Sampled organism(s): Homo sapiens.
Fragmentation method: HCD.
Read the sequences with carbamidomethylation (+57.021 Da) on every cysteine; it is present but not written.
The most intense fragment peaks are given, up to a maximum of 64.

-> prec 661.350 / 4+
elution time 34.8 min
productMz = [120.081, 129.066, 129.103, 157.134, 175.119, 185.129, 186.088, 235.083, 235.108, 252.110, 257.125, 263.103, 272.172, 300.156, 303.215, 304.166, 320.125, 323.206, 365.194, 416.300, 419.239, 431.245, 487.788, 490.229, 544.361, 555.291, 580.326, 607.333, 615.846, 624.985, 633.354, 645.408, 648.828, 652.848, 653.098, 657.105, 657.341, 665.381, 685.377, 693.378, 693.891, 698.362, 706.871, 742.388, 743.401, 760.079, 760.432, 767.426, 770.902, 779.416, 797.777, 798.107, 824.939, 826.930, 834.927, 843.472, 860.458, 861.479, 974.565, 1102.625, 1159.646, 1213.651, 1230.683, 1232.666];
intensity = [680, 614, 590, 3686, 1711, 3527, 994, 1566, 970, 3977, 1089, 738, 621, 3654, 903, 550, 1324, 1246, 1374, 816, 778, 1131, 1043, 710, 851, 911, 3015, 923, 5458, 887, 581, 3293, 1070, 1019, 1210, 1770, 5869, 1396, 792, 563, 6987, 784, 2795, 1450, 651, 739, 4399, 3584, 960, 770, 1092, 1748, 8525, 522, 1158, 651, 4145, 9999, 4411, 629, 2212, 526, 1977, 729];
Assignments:
  175.119 y1+
  303.215 y2+
  416.300 y3+
  544.361 y4+
  645.408 y5+
  323.206 y5++
  760.432 y6+
  861.479 y7+
  431.245 y7++
  974.565 y8+
  487.788 y8++
  1102.625 y9+
  1159.646 y10+
  580.326 y10++
  1230.683 y11+
  615.846 y11++
  665.381 y12++
  693.891 y13++
  767.426 y14++
  824.939 y15++
  860.458 y16++
  743.401 y6-NH3+
  843.472 y7-H2O+
  1213.651 y11-NH3+
  607.333 y11-NH3++
  685.377 y13-NH3++
  129.066 int. AG
  157.134 int. LA-CO
  185.129 int. LA
  186.088 int. GQ
  235.108 int. DF-CO
  257.125 int. AGQ
  263.103 int. DF
  300.156 int. LAD
  304.166 int. FGV
  320.125 int. DFG
  120.081 imm F
Shortlist:
#1 (+43.01)-SEHGEVKLADFGVAGQLTDTQIKR, probability 0.90
PTMs: carbamylation on the N-terminus
Molecular formula: C113H184N34O39
Explained intensity: 71%
Source protein: Serine/threonine-protein kinase 24 (STK24, Q9Y6E0)
Residues: 165-188
Protein's organism: Homo sapiens
Measured neutral mass: 2641.371 Da